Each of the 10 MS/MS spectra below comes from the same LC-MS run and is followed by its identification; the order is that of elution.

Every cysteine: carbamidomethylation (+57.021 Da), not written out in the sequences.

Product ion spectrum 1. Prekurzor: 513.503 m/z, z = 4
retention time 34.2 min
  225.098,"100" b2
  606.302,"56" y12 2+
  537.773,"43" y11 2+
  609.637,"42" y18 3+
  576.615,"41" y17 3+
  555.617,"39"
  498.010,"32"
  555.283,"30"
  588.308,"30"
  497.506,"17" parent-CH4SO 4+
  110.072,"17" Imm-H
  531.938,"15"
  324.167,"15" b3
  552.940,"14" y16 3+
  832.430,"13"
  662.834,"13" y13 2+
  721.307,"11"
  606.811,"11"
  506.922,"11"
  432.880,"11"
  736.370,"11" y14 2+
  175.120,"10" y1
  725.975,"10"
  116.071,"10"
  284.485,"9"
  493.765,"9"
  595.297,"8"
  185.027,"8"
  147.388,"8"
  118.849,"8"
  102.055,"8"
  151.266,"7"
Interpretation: SHVAGQM[+15.9949]LHGGGSRLNSGNR [0.90]
Modified residues: oxidation on M7; Elemental formula: C81H135N33O28S; Source protein: Carnitine O-acetyltransferase (CRAT, P43155); Observed mass: 2049.983 Da

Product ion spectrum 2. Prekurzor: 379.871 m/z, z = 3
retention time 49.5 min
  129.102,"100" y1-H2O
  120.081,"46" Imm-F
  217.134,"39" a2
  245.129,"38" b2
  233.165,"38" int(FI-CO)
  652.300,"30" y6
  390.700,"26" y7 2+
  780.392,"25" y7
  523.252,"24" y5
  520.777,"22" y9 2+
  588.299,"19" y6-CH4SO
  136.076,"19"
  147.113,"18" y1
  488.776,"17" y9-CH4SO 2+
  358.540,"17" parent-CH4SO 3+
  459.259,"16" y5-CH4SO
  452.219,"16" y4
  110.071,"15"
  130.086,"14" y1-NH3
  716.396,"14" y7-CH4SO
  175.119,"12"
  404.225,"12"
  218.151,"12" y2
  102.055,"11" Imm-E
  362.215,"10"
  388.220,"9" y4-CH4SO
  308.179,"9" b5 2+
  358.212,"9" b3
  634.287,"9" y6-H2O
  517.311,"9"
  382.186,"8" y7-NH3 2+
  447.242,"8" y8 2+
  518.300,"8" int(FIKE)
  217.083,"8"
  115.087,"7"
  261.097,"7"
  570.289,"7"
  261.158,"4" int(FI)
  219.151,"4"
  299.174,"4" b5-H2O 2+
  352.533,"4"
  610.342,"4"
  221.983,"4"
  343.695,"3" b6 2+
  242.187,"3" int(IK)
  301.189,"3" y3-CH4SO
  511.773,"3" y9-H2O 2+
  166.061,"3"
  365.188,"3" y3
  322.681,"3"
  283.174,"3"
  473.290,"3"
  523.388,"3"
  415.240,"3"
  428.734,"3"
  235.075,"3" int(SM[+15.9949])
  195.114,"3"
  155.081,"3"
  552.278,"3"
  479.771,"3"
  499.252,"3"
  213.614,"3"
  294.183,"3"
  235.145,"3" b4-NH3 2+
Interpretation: PFIKEASM[+15.9949]AK [0.99]
Modified residues: oxidation on M8; Elemental formula: C51H84N12O15S; Source protein: Short/branched chain specific acyl-CoA dehydrogenase, mitochondrial (ACADSB, P45954); Observed mass: 1136.591 Da

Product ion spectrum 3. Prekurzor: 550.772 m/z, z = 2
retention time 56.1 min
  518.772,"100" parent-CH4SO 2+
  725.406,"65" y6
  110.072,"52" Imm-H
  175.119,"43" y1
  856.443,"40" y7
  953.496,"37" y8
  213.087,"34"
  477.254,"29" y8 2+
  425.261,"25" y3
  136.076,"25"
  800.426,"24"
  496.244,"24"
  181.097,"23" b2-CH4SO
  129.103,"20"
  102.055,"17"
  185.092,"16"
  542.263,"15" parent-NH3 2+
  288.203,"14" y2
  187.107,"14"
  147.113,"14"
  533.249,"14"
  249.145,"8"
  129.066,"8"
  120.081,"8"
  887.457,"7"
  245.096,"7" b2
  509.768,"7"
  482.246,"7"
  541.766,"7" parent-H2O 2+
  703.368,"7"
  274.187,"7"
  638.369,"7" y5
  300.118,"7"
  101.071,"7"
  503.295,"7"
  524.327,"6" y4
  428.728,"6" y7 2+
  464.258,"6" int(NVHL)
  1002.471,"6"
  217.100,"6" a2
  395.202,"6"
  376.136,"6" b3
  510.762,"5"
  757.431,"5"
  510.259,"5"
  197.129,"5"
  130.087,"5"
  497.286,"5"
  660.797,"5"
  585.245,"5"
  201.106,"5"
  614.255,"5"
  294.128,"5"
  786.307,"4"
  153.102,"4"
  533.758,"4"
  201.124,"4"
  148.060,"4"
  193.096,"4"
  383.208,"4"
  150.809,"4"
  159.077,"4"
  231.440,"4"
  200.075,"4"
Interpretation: M[+15.9949]PMSNVHLR [0.99]
Modified residues: oxidation on M1; Elemental formula: C45H77N15O13S2; Source protein: Aldehyde oxidase (AOX1, Q06278); Observed mass: 1099.529 Da

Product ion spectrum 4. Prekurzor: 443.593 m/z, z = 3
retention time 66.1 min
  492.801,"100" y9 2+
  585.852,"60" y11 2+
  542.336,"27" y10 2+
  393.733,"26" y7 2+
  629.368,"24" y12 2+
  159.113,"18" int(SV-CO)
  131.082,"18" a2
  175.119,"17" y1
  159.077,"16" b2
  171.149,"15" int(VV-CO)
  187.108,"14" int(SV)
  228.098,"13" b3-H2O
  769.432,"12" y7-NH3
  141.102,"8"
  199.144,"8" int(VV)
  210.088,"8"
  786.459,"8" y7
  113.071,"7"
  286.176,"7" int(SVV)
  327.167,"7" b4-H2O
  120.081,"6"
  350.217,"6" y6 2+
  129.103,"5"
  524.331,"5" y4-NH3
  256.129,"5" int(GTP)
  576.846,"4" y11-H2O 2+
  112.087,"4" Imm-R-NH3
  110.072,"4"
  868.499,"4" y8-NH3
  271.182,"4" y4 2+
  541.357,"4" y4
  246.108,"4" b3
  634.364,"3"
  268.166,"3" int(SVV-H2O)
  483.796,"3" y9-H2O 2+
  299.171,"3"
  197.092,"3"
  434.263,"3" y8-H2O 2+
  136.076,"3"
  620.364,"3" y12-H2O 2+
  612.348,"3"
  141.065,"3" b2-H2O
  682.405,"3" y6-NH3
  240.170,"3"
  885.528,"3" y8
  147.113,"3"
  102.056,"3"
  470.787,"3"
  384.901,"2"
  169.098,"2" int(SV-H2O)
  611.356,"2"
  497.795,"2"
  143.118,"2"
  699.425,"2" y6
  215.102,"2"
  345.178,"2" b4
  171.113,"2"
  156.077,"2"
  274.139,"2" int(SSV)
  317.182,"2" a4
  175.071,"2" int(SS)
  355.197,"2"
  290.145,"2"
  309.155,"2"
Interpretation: ASSVVVSGTPIRR [0.99]
Modified residues: none; Elemental formula: C56H101N19O18; Source protein: Fumarylacetoacetase (FAH, P16930); Observed mass: 1327.757 Da

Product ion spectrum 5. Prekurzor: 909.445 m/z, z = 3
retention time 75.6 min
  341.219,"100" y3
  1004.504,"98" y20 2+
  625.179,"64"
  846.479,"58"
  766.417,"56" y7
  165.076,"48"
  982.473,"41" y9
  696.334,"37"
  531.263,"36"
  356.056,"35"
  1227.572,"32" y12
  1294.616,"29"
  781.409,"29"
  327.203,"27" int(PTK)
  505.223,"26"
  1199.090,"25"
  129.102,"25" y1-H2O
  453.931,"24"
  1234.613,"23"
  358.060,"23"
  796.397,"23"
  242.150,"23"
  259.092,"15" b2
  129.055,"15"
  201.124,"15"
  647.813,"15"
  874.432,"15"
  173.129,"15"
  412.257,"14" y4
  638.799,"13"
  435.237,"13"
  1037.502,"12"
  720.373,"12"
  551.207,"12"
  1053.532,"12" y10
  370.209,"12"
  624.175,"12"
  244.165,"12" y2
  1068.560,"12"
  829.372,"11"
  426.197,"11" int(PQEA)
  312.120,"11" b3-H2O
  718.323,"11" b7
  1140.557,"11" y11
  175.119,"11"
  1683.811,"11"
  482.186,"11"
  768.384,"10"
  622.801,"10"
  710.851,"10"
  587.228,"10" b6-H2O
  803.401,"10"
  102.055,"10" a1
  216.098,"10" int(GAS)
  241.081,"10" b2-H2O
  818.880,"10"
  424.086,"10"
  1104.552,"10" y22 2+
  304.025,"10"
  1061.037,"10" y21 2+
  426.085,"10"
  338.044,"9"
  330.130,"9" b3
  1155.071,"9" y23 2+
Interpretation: EEASTSLPTKPTQGASSASEPQEAPPK via the M+1 peak [0.90]
Modified residues: none; Elemental formula: C114H185N31O46; Source protein: Putative lipid scramblase CLPTM1 (CLPTM1, O96005); Observed mass: 2725.313 Da (M+1 peak)

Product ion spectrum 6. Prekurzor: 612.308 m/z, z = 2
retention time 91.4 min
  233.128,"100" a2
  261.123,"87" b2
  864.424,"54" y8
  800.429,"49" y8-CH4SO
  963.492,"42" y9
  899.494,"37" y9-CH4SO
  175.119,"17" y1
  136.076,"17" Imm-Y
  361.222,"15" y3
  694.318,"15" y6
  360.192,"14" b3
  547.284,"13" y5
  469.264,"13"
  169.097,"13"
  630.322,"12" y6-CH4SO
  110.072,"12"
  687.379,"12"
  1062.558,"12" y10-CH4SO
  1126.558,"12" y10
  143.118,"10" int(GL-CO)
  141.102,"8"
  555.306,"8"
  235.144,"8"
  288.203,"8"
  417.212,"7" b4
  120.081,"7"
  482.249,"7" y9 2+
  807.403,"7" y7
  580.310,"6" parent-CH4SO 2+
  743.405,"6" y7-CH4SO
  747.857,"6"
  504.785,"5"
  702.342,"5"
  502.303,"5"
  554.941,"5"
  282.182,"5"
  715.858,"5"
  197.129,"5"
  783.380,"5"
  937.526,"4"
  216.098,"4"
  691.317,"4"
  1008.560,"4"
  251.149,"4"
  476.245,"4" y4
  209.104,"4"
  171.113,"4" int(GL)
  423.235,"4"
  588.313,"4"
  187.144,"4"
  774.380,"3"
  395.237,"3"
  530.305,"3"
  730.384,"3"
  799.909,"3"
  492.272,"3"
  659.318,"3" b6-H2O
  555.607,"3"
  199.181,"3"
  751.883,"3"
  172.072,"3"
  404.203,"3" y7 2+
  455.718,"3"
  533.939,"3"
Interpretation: PYVGLM[+15.9949]ADSVR [0.99]
Modified residues: oxidation on M6; Elemental formula: C53H86N14O17S; Observed mass: 1222.601 Da

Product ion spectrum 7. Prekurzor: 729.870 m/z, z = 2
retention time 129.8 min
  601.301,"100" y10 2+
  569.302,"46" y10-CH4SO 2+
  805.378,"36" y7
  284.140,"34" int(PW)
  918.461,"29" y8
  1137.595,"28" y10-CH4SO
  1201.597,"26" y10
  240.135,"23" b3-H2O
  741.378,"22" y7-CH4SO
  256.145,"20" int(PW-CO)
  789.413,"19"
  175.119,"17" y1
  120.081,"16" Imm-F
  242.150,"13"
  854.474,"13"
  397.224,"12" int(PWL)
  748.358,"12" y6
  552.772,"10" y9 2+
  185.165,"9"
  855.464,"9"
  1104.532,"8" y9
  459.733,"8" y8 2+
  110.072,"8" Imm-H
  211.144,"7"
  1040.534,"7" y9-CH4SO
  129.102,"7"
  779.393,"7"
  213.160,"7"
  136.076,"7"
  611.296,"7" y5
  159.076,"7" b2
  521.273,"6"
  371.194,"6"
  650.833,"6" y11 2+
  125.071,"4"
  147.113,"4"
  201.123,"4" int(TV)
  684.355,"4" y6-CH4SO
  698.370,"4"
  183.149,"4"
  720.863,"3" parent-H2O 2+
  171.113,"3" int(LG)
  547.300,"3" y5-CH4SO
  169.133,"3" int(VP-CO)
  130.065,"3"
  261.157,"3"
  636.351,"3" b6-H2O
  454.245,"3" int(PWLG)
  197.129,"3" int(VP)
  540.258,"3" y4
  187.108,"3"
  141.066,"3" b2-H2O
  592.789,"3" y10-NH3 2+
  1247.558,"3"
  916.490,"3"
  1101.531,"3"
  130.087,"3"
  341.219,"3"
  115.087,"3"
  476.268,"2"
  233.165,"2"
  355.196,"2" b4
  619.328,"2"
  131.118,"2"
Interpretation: GTVPWLGHAM[+15.9949]AFR [0.99]
Modified residues: oxidation on M10; Elemental formula: C67H99N19O16S; Source protein: 7-alpha-hydroxycholest-4-en-3-one 12-alpha-hydroxylase (CYP8B1, Q9UNU6); Observed mass: 1457.725 Da

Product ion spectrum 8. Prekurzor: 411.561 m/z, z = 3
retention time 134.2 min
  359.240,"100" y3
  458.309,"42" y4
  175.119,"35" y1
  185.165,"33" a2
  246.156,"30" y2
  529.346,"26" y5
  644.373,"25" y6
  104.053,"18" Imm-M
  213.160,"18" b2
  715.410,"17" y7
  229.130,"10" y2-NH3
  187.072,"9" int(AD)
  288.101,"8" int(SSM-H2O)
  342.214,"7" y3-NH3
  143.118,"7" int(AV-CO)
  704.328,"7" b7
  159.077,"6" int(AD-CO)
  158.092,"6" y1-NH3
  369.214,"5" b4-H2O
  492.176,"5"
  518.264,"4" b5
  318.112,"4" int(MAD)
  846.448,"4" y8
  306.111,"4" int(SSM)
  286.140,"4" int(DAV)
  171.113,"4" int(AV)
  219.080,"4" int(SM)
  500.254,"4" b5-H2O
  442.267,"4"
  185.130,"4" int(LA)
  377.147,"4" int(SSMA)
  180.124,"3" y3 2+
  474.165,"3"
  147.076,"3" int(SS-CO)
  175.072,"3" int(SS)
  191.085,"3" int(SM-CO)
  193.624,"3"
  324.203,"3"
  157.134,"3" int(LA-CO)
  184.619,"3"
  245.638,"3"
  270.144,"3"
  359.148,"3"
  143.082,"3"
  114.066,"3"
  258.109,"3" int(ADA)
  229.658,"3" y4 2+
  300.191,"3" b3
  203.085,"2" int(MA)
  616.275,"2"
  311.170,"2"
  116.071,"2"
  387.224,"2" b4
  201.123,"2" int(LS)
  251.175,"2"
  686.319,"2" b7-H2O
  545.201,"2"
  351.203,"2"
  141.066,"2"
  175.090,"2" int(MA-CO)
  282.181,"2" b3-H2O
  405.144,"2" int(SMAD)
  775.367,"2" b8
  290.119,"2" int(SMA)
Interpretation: VLSSMADAVLAR [0.99]
Modified residues: none; Elemental formula: C52H93N15O17S; Source protein: Ornithine transcarbamylase, mitochondrial (OTC, P00480); Observed mass: 1231.661 Da

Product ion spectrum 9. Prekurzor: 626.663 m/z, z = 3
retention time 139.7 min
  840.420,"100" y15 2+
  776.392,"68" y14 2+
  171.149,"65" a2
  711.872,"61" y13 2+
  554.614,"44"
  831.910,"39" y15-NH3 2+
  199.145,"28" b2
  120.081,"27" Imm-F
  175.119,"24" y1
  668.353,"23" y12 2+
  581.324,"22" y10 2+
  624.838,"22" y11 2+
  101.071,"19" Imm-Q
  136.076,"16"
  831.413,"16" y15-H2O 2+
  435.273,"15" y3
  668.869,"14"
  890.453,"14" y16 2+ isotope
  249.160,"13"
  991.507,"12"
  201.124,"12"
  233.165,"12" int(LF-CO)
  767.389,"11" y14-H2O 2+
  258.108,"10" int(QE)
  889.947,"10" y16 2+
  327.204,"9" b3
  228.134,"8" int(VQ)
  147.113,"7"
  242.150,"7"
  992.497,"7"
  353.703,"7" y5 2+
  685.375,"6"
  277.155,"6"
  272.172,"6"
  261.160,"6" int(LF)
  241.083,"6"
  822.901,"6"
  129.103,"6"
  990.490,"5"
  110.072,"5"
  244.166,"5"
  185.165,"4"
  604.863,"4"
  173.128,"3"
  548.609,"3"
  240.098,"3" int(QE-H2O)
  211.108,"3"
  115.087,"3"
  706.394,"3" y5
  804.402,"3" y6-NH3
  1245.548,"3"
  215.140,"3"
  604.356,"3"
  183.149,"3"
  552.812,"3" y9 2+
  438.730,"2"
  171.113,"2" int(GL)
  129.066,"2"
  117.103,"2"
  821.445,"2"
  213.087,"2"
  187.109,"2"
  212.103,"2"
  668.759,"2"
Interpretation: VVQESSSGGLLDRDLFR [0.99]
Modified residues: none; Elemental formula: C80H132N24O28; Source protein: Glutaminase liver isoform, mitochondrial (GLS2, Q9UI32); Observed mass: 1876.967 Da

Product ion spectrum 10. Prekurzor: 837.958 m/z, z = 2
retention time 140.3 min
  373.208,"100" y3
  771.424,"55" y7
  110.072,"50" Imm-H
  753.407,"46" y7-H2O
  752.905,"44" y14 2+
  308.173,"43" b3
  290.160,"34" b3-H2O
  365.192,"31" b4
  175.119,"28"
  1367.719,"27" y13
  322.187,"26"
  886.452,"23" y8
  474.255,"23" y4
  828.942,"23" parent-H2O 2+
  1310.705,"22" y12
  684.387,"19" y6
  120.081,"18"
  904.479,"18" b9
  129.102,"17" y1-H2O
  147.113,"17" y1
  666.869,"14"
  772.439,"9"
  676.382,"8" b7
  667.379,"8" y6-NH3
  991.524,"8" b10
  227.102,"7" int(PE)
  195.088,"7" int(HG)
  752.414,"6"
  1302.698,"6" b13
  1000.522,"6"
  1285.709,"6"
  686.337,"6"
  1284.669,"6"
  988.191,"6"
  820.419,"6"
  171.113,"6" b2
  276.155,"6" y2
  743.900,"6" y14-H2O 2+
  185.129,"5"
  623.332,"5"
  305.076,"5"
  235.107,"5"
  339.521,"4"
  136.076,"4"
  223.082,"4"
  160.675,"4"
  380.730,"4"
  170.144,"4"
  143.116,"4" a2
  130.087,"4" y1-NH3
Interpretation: GLHGPLTLN[+0.9840]SPLTPEK [0.99]
Modified residues: deamidation on N9; Elemental formula: C75H123N19O24; Source protein: Aldehyde oxidase (AOX1, Q06278); Observed mass: 1673.901 Da

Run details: Sample: Homo sapiens. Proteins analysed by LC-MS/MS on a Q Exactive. The sample: method: Q Exactive, LC-MS/MS. For digestion, trypsin was used. Which fragmentation method? HCD.